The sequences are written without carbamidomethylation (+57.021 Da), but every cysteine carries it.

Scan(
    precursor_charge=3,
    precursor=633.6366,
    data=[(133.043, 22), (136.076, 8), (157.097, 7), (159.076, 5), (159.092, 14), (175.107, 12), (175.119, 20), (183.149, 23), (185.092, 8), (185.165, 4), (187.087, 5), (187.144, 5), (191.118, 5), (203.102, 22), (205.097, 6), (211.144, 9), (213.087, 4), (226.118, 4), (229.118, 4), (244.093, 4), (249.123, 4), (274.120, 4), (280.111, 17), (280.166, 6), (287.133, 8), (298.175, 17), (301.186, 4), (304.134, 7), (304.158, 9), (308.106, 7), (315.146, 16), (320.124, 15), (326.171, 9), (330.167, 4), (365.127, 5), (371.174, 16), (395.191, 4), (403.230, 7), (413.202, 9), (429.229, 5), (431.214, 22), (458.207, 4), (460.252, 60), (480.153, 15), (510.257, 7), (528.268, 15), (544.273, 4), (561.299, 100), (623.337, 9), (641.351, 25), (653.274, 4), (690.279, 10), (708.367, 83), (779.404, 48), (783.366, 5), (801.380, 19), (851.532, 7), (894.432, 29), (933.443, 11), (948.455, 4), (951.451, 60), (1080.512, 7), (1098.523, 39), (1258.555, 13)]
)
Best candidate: TTIDPICFGDAFTGVER - 0.99
Modifications: only the fixed ones
Formula: C83H127N21O28S
Calculated monoisotopic mass: 1897.8880 Da
Bonds covered: 14 of 16
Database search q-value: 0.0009
Protein: Vitellogenin (NEMVEDRAFT_v1g205229, A7S177)
Precursor neutral mass: 1897.888 Da
Peptide ends: one end was not made by the enzyme
Order not fixed by the main ion series: I3-D4
Assigned peaks: 133.043: immonium C(cam) | 157.097: GV internal | 159.076: TG internal | 175.107: a2 | 175.119: y1 | 183.149: PI-28 internal | 185.092: b2-18 | 203.102: b2 | 205.097: FG internal | 211.144: PI internal | 213.087: DP internal | 229.118: ID internal | 244.093: GDA internal | 249.123: FT internal | 274.120: IC internal | 280.111: CF-28 internal | 287.133: y2-17 | 298.175: b3-18 | 304.158: y2 | 308.106: CF internal | 320.124: FGD internal | 326.171: IDP internal | 330.167: TID internal | 365.127: CFG internal | 371.174: PIC internal | 403.230: y3 | 413.202: b4-18 | 431.214: b4 | 460.252: y4 | 480.153: CFGD internal | 510.257: b5-18 | 528.268: b5 | 544.273: y5-17 | 561.299: y5 | 623.337: b6-18 | 641.351: b6 | 708.367: y6 | 779.404: y7 | 783.366: b7-18 | 801.380: b7 | 894.432: y8 | 933.443: y9-18 | 948.455: b8 | 951.451: y9 | 1080.512: y10-18 | 1098.523: y10 | 1258.555: y11

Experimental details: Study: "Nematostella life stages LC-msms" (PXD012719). The origin of the sample is Nematostella vectensis. The enzyme used for digestion was trypsin. The instrument in this experiment was Q Exactive. Fragments with a clear isotope pattern were recalculated as singly charged ions.